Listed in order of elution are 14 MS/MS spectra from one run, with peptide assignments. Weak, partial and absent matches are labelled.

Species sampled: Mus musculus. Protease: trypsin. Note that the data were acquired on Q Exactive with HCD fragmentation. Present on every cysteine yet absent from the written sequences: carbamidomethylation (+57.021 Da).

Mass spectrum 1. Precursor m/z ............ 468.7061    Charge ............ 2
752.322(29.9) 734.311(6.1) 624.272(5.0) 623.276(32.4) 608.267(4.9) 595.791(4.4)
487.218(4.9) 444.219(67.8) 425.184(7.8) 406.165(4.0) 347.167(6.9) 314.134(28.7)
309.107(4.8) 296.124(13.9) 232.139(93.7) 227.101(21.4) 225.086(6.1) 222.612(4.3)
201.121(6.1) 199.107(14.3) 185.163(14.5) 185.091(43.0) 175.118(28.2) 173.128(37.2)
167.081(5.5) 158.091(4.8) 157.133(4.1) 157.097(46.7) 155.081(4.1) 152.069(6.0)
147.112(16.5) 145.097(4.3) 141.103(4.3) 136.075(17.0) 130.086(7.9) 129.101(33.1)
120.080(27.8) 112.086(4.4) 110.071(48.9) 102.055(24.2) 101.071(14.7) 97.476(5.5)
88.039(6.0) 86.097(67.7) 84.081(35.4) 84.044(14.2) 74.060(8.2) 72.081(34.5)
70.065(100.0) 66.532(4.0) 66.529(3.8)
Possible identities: unidentified
Precursor neutral mass: 935.398 Da

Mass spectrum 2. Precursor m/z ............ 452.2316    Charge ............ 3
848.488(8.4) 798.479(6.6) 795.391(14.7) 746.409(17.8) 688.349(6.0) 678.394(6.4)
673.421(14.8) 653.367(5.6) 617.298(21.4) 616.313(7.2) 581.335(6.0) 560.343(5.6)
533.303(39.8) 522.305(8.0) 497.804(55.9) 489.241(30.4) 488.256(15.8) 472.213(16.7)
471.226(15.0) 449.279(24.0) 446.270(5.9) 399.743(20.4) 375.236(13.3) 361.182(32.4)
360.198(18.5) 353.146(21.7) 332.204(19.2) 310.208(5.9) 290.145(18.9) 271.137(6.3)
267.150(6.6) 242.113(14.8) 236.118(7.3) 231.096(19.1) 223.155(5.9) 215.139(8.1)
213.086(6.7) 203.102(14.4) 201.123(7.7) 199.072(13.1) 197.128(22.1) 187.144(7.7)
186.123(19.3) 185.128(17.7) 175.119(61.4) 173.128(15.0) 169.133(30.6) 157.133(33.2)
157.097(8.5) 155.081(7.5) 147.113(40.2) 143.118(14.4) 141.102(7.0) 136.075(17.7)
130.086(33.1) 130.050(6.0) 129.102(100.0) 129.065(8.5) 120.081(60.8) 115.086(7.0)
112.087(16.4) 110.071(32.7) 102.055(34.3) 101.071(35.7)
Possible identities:
1) KVFFSEGAQAN(deam)R (prob. 0.98)
Error: +3.9 ppm
Backbone bonds with an ion: 8 of 11
Precursor neutral mass: 1353.673 Da
Peak identities: 101.071 -> imm(Q), 102.055 -> imm(E), 112.087 -> imm(R-17), 120.081 -> imm(F), 175.119 -> y_1, 271.137 -> internal-AQA, 290.145 -> y_2, 361.182 -> y_3, 375.236 -> b_3, 471.226 -> y_4-18, 472.213 -> y_4-17, 489.241 -> y_4, 522.305 -> b_4, 617.298 -> y_6, 795.391 -> b_7

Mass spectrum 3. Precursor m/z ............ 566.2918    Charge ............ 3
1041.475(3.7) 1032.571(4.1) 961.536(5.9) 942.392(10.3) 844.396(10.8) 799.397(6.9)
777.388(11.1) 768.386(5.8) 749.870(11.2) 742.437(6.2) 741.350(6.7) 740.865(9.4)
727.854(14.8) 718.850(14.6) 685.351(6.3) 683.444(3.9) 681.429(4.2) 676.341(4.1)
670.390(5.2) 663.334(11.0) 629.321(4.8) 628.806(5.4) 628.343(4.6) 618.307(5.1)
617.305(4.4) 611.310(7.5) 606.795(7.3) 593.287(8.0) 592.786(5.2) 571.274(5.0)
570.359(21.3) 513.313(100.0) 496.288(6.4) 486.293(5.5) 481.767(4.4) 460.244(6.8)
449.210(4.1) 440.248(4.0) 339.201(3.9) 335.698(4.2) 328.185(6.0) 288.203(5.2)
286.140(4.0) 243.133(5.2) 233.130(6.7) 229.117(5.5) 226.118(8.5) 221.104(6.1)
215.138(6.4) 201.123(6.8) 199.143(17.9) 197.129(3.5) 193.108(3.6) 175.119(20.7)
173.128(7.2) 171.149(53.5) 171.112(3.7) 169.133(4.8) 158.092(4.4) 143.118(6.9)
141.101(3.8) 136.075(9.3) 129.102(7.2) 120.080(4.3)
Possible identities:
1) VVEIAPATHLDPQLR, carrying a calcium ion in place of two protons (+37.947 Da) at an undetermined site (prob. 0.90)
Precursor neutral mass: 1695.854 Da
Peak identities: 158.092 -> y_1-17, 171.149 -> a_2, 175.119 -> y_1, 199.143 -> b_2, 201.123 -> internal-VE-28, 215.138 -> internal-EI-28, 226.118 -> internal-PQ, 229.117 -> internal-VE, 243.133 -> internal-EI, 288.203 -> y_2, 328.185 -> b_3, 339.201 -> internal-PQL, 496.288 -> y_4-17, 513.313 -> y_4, 592.786 -> b_11^2, 593.287 -> y_10^2, 628.806 -> y_11^2, 676.341 -> y_12-18^2, 685.351 -> y_12^2, 740.865 -> y_13-18^2, 741.350 -> y_13-17^2, 749.870 -> y_13^2, 799.397 -> y_14^2

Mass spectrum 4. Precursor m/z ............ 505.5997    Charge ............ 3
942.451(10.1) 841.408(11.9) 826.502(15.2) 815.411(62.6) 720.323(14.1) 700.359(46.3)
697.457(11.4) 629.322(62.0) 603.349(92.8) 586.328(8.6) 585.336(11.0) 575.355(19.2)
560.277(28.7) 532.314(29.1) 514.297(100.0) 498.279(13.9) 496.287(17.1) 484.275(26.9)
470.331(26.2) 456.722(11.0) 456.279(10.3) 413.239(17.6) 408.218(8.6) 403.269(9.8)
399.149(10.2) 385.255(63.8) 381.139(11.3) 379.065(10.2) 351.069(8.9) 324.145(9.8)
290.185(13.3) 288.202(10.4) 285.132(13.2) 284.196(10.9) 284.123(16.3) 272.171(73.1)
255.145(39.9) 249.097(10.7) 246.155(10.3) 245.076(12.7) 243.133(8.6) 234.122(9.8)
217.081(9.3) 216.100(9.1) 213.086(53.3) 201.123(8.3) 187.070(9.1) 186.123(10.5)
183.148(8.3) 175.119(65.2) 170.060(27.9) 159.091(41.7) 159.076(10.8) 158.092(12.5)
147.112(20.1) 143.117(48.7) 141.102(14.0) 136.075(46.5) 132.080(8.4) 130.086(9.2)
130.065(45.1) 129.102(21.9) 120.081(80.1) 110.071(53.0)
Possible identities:
1) FK(me)LEAPDADELPR (prob. 0.85)
Error: -0.3 ppm
Backbone bonds with an ion: 10 of 12
Precursor neutral mass: 1513.777 Da
Peak identities: 120.081 -> imm(F), 158.092 -> y_1-17, 159.076 -> internal-DA-28, 175.119 -> y_1, 187.070 -> internal-DA, 213.086 -> internal-PD, 217.081 -> internal-DE-28, 243.133 -> internal-LE, 245.076 -> internal-DE, 255.145 -> y_2-17, 272.171 -> y_2, 284.123 -> internal-APD, 290.185 -> b_2, 385.255 -> y_3, 399.149 -> internal-PDAD, 403.269 -> b_3, 408.218 -> b_7^2, 456.279 -> internal-K(me)LEA, 456.722 -> y_8^2, 496.287 -> y_4-18, 514.297 -> y_4, 532.314 -> b_4, 575.355 -> a_5, 585.336 -> b_5-18, 603.349 -> b_5, 629.322 -> y_5, 700.359 -> y_6

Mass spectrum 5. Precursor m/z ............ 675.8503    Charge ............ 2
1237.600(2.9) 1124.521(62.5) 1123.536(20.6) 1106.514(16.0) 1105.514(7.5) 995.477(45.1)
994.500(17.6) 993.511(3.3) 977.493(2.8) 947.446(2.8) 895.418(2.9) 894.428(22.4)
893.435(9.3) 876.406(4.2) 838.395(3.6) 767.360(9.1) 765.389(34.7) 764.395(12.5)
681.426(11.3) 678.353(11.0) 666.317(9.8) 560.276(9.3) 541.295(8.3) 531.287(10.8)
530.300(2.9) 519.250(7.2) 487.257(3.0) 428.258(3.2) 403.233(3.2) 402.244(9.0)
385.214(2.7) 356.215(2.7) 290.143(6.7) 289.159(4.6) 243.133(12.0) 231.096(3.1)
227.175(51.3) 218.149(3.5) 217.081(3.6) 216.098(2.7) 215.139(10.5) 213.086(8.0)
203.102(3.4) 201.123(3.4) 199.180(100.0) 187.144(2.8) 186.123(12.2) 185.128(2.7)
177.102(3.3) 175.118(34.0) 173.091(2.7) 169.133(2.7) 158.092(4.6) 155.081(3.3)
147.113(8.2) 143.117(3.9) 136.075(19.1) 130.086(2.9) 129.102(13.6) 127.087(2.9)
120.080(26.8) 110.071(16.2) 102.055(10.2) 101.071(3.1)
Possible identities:
1) LLETESFQ(deam)LNR (prob. 0.85)
2) LLETESFQLN(deam)R (prob. 0.10)
Error: +2.5 ppm
Backbone bonds with an ion: 10 of 10
Precursor neutral mass: 1349.686 Da
Peak identities, assuming the first: 102.055 -> imm(E), 120.080 -> imm(F), 158.092 -> y_1-17, 175.118 -> y_1, 199.180 -> a_2, 203.102 -> internal-ET-28, 213.086 -> internal-ET-18, 215.139 -> internal-LE-28, 217.081 -> internal-ES, 227.175 -> b_2, 231.096 -> internal-ET, 243.133 -> internal-LE, 289.159 -> y_2, 356.215 -> b_3, 385.214 -> y_3-17, 402.244 -> y_3, 531.287 -> y_4, 678.353 -> y_5, 765.389 -> y_6, 894.428 -> y_7, 995.477 -> y_8, 1106.514 -> y_9-18, 1124.521 -> y_9, 1237.600 -> y_10

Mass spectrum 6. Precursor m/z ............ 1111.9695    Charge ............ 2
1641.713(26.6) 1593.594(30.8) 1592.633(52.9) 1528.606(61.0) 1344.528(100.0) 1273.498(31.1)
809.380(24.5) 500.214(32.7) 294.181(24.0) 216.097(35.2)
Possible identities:
1) GMSQLITM(ox)ACGSCSNENAFK selected as M+1 (prob. 0.85)
Backbone bonds with an ion: 5 of 19
Precursor neutral mass: 2221.924 Da (M+1 peak)
Peak identities: 216.097 -> internal-SQ, 294.181 -> y_2, 500.214 -> b_5-17, 809.380 -> y_7, 1273.498 -> y_11, 1344.528 -> y_12, 1592.633 -> y_14

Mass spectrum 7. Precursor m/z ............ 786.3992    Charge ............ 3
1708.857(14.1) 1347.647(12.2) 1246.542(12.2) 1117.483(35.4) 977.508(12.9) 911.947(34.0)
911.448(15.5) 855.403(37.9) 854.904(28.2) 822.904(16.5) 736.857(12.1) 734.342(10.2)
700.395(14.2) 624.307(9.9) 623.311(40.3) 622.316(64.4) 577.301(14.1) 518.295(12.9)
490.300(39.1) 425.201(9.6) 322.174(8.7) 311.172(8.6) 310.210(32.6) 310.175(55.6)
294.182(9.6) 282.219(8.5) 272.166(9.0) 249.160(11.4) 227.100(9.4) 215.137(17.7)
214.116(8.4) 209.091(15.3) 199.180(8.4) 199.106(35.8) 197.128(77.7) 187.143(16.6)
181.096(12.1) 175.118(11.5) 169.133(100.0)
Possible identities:
1) EPIPVLPTVHYNM(ox)GGIPTN(deam)YK (prob. 0.70)
2) EPIPVLPTVHYN(deam)M(ox)GGIPTNYK (prob. 0.15)
Precursor neutral mass: 2356.176 Da
Peak identities, assuming the first: 199.106 -> a_2, 209.091 -> b_2-18, 227.100 -> b_2, 310.175 -> y_2, 310.210 -> internal-IPV, 322.174 -> b_3-18, 425.201 -> y_3, 518.295 -> b_5-18, 623.311 -> y_5, 822.904 -> y_15-64^2, 854.904 -> y_15^2, 855.403 -> y_15^2 13C, 911.448 -> y_16^2

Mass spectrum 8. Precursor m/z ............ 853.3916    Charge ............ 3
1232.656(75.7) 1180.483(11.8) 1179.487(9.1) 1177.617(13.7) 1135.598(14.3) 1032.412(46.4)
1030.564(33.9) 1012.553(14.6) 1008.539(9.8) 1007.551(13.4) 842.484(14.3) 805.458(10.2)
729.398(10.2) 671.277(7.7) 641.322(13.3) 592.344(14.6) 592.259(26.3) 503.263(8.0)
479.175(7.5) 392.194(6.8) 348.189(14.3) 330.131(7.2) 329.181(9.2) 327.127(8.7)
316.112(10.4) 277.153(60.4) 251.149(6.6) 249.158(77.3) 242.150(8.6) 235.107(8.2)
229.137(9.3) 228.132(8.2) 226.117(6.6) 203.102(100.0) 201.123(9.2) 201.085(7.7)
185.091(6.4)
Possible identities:
1) IYAEDPDNNFM(ox)PGAGPLVHLSTPS (prob. 0.90)
Error: -10.4 ppm
Backbone bonds with an ion: 10 of 23
Precursor neutral mass: 2557.153 Da
Peak identities: 185.091 -> y_2-18, 201.085 -> internal-AE, 201.123 -> internal-LS, 203.102 -> y_2, 226.117 -> internal-PGA, 235.107 -> internal-YA, 249.158 -> a_2, 251.149 -> internal-HL, 277.153 -> b_2, 316.112 -> internal-AED, 327.127 -> internal-PDN, 348.189 -> b_3, 479.175 -> internal-YAED, 592.259 -> b_5, 641.322 -> y_6, 1007.551 -> y_10, 1032.412 -> b_9, 1135.598 -> y_12, 1179.487 -> b_10, 1180.483 -> b_10 13C, 1232.656 -> y_13

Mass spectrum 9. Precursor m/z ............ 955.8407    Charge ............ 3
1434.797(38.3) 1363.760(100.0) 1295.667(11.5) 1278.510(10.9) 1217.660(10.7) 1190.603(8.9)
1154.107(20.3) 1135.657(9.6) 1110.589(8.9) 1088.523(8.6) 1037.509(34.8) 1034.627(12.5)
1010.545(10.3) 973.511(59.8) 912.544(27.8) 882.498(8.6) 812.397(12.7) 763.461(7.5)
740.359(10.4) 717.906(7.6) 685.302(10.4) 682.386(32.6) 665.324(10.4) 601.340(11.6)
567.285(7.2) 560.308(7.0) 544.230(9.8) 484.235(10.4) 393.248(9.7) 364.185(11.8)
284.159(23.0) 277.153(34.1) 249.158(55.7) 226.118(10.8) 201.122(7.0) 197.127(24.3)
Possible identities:
1) YLSPVSAEGAQGGTIAPMTGTIEK(me)VFVK (prob. 0.35)
2) YLSPVSAEGAQGGTIAPMTGTIE(me)KVFVK (prob. 0.05)
Precursor neutral mass: 2864.500 Da
Peak identities, assuming the first: 197.127 -> y_3^2, 201.122 -> internal-LS, 249.158 -> a_2, 277.153 -> b_2, 284.159 -> internal-SPV, 364.185 -> b_3, 393.248 -> y_3, 484.235 -> internal-PVSAE, 560.308 -> b_5, 682.386 -> y_12^2, 717.906 -> y_13^2, 763.461 -> y_6, 1034.627 -> y_9, 1135.657 -> y_10, 1363.760 -> y_12, 1434.797 -> y_13

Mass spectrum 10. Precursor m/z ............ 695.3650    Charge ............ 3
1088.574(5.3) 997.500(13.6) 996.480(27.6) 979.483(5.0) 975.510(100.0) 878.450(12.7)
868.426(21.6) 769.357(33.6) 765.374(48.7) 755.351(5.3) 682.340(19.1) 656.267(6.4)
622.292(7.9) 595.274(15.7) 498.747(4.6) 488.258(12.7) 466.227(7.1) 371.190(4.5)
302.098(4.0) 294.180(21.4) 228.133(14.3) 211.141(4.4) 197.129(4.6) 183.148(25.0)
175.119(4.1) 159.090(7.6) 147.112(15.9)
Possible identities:
1) LNHN(deam)AAFVQIPIGLEGDFK (prob. 0.80)
2) LN(deam)HNAAFVQIPIGLEGDFK (prob. 0.10)
Precursor neutral mass: 2083.073 Da
Peak identities, assuming the first: 147.112 -> y_1, 183.148 -> internal-IP-28, 211.141 -> internal-IP, 228.133 -> b_2, 294.180 -> y_2, 302.098 -> internal-EGD, 466.227 -> y_4, 488.258 -> y_9^2, 498.747 -> b_9^2, 595.274 -> y_5, 622.292 -> b_6, 765.374 -> y_7, 769.357 -> b_7, 868.426 -> b_8, 878.450 -> y_8, 975.510 -> y_9, 996.480 -> b_9

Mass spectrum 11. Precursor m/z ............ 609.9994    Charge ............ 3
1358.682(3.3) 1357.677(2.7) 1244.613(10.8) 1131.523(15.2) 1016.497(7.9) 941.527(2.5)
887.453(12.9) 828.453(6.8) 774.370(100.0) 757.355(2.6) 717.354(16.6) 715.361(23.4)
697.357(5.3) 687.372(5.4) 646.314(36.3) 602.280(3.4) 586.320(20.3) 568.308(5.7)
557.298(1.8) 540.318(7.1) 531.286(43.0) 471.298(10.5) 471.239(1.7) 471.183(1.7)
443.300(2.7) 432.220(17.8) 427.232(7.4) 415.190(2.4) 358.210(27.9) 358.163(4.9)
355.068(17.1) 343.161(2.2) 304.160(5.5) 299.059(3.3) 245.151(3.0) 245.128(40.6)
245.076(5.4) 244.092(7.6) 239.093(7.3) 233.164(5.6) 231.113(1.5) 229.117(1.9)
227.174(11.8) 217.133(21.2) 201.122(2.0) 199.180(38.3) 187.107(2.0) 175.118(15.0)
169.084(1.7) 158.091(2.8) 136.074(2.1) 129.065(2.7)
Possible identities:
1) IIPFILDEIGADVQER (prob. 0.99)
Error: -0.8 ppm
Backbone bonds with an ion: 13 of 15
Precursor neutral mass: 1826.976 Da
Peak identities: 129.065 -> internal-GA, 158.091 -> y_1-17, 175.118 -> y_1, 199.180 -> a_2, 201.122 -> internal-LD-28, 217.133 -> internal-PF-28, 227.174 -> b_2, 229.117 -> internal-LD, 244.092 -> internal-GAD, 245.076 -> internal-DE, 245.128 -> internal-PF, 304.160 -> y_2, 343.161 -> internal-DVQ, 358.210 -> internal-IPF, 415.190 -> y_3-17, 432.220 -> y_3, 443.300 -> a_4, 471.298 -> b_4, 531.286 -> y_4, 586.320 -> internal-PFILD, 646.314 -> y_5, 715.361 -> internal-PFILDE, 717.354 -> y_6, 774.370 -> y_7, 887.453 -> y_8, 941.527 -> b_8, 1016.497 -> y_9, 1131.523 -> y_10, 1244.613 -> y_11

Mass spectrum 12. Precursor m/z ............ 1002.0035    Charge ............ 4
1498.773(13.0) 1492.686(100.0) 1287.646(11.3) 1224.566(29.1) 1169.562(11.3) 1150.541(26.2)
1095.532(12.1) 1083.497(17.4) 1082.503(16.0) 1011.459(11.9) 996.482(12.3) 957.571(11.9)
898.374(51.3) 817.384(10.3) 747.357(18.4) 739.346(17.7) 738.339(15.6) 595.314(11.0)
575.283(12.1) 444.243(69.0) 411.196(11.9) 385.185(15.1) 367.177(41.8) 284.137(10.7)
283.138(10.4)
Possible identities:
1) LESLTDASSPVSVLVWTTQPWTIPANQAICYMPEAK selected as M+1 (prob. 0.90)
Backbone bonds with an ion: 9 of 35
Precursor neutral mass: 4003.985 Da (M+1 peak)
Peak identities: 283.138 -> internal-PAN, 284.137 -> internal-PW, 367.177 -> internal-PWT-18, 385.185 -> internal-PWT, 411.196 -> internal-PANQ, 444.243 -> y_4, 575.283 -> y_5, 595.314 -> internal-PANQAI, 738.339 -> y_6, 739.346 -> y_6 13C, 817.384 -> b_8, 898.374 -> y_7, 1011.459 -> y_8, 1082.503 -> y_9, 1169.562 -> b_12-18, 1492.686 -> y_13, 1498.773 -> b_15

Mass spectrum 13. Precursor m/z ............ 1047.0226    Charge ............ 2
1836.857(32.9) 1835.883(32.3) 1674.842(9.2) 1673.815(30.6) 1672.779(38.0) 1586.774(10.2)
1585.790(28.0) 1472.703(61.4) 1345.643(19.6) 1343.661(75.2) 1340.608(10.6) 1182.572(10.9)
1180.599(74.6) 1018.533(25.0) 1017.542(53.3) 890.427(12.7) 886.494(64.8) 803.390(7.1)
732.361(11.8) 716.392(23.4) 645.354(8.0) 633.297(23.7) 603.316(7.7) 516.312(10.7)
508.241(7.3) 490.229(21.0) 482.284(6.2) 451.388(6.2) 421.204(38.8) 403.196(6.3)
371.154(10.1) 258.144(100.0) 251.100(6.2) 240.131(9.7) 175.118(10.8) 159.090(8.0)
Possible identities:
1) TK(fo)YSLEYYMGLAEELVR (prob. 0.90)
Error: +5.7 ppm
Backbone bonds with an ion: 12 of 16
Precursor neutral mass: 2092.031 Da
Peak identities: 175.118 -> y_1, 240.131 -> b_2-18, 251.100 -> internal-YS, 258.144 -> b_2, 403.196 -> b_3-18, 421.204 -> b_3, 490.229 -> b_4-18, 508.241 -> b_4, 516.312 -> y_4, 603.316 -> b_5-18, 645.354 -> y_5, 716.392 -> y_6, 732.361 -> b_6-18, 886.494 -> y_8, 1017.542 -> y_9, 1180.599 -> y_10, 1343.661 -> y_11, 1472.703 -> y_12, 1585.790 -> y_13, 1835.883 -> y_15

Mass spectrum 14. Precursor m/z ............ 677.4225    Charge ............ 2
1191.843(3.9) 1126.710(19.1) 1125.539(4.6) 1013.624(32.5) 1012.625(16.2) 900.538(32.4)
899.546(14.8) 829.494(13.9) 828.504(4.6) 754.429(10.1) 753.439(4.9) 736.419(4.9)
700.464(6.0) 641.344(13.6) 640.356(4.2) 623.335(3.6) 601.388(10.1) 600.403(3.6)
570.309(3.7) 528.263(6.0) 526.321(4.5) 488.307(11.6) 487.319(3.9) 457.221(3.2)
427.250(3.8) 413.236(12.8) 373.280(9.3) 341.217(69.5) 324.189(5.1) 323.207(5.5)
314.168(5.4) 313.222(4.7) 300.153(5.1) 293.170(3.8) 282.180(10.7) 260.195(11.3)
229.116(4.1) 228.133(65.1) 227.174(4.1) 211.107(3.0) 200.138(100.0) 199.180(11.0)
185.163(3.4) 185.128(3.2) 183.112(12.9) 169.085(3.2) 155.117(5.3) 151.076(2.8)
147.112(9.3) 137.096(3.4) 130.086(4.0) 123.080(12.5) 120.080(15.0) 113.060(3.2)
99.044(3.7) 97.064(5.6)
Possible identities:
1) NLLLAEVIN(deam)IIK (prob. 0.98)
Error: +1.9 ppm
Backbone bonds with an ion: 10 of 11
Precursor neutral mass: 1352.830 Da
Peak identities: 130.086 -> y_1-17, 147.112 -> y_1, 185.128 -> internal-LA, 199.180 -> internal-LL-28, 200.138 -> a_2, 211.107 -> b_2-17, 227.174 -> internal-LL, 228.133 -> b_2, 229.116 -> internal-EV, 260.195 -> y_2, 300.153 -> internal-AEV, 313.222 -> a_3, 314.168 -> internal-LAE, 323.207 -> b_3-18, 324.189 -> b_3-17, 341.217 -> b_3, 373.280 -> y_3, 413.236 -> internal-LAEV, 427.250 -> internal-LLAE, 488.307 -> y_4, 601.388 -> y_5, 700.464 -> y_6, 736.419 -> b_7-17, 753.439 -> b_7, 829.494 -> y_7, 900.538 -> y_8, 1013.624 -> y_9, 1126.710 -> y_10